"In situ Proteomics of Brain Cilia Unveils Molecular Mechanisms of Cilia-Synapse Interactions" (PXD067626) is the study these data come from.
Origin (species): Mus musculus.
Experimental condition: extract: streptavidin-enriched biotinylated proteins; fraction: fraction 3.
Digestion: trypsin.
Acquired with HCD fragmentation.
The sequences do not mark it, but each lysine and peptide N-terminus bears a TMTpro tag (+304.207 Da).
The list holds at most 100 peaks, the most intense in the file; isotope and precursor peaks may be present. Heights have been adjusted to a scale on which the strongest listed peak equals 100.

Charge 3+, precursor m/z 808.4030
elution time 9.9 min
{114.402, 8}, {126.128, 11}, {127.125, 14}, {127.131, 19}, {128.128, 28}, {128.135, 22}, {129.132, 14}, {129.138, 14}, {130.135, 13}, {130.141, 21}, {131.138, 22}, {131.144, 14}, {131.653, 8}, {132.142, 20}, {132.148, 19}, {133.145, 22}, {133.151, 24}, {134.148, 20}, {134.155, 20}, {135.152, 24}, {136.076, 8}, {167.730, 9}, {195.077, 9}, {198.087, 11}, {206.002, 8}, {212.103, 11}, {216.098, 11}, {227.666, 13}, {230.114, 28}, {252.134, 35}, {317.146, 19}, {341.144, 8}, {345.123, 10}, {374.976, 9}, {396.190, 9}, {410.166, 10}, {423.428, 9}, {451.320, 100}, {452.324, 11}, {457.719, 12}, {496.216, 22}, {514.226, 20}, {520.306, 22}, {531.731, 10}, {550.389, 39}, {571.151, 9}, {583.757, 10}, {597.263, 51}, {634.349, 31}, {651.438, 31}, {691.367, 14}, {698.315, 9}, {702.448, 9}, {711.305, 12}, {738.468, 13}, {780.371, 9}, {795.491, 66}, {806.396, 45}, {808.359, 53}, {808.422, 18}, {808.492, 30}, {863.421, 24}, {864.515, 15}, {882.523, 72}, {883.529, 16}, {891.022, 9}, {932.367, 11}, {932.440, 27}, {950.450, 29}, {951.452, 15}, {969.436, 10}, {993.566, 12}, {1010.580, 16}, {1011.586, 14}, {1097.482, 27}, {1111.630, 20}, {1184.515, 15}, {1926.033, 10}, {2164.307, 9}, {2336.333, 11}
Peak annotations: 126.128 -> tag reporter, 127.125 -> tag reporter, 127.131 -> tag reporter, 128.128 -> tag reporter, 128.135 -> tag reporter, 129.132 -> tag reporter, 129.138 -> tag reporter, 130.135 -> tag reporter, 130.141 -> tag reporter, 131.138 -> tag reporter, 131.144 -> tag reporter, 132.142 -> tag reporter, 132.148 -> tag reporter, 133.145 -> tag reporter, 133.151 -> tag reporter, 134.148 -> tag reporter, 134.155 -> tag reporter, 135.152 -> tag reporter, 198.087 -> int. SQ-H2O, 212.103 -> int. QT-H2O, 216.098 -> int. SQ, 230.114 -> int. QT, 317.146 -> int. SQT, 451.320 -> y1+, 452.324 -> y1+ isotope, 520.306 -> b3+, 550.389 -> y2+, 634.349 -> b4+, 651.438 -> y3+, 691.367 -> b5+, 738.468 -> y4+, 795.491 -> y5+, 806.396 -> b6+, 863.421 -> b7+, 864.515 -> y6-H2O+, 882.523 -> y6+, 883.529 -> y6+ isotope, 932.440 -> b8-H2O+, 950.450 -> b8+, 951.452 -> b8+ isotope, 1010.580 -> y7+, 1011.586 -> y7+ isotope, 1097.482 -> b9+, 1111.630 -> y8+, 1184.515 -> b10+
Hits:
  SGANGDGSM[Oxidation]SQTQSGSTVK - 99%
PTMs: oxidation on M9 | Monoisotopic mass: 2422.1891 Da | Mass error: -0.8 ppm | Explained intensity: 69% | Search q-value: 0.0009 | Precursor neutral mass: 2422.187 Da | Specificity: one end was not made by the enzyme